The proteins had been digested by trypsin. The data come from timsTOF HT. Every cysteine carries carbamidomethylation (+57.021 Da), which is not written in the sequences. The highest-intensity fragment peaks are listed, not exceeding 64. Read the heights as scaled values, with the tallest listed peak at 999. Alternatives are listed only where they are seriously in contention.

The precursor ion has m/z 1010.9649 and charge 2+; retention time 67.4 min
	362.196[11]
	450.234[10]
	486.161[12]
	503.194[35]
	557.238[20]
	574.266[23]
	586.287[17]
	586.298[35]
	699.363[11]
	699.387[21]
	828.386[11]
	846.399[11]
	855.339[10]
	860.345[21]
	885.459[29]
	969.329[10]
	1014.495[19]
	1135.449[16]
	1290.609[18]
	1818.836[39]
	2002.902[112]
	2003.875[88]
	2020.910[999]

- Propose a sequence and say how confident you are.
  MAENGVEEFEWLHSSAGK
Confidence: 99%

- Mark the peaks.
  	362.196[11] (y4+)
	450.234[10] (n/a)
	486.161[12] (b5-NH3+)
	503.194[35] (b5+)
	557.238[20] (n/a)
	574.266[23] (n/a)
	586.287[17] (n/a)
	586.298[35] (y6+)
	699.363[11] (n/a)
	699.387[21] (y7+)
	828.386[11] (n/a)
	846.399[11] (n/a)
	855.339[10] (n/a)
	860.345[21] (b8+)
	885.459[29] (y8+)
	969.329[10] (n/a)
	1014.495[19] (y9+)
	1135.449[16] (n/a)
	1290.609[18] (y11+)
	1818.836[39] (y16+)
	2002.902[112] (n/a)
	2003.875[88] (n/a)
	2020.910[999] (prec+)

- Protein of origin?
  Minor capsid protein (A0A6M4B9U3, Pseudomonas phage), residues 215 to 232.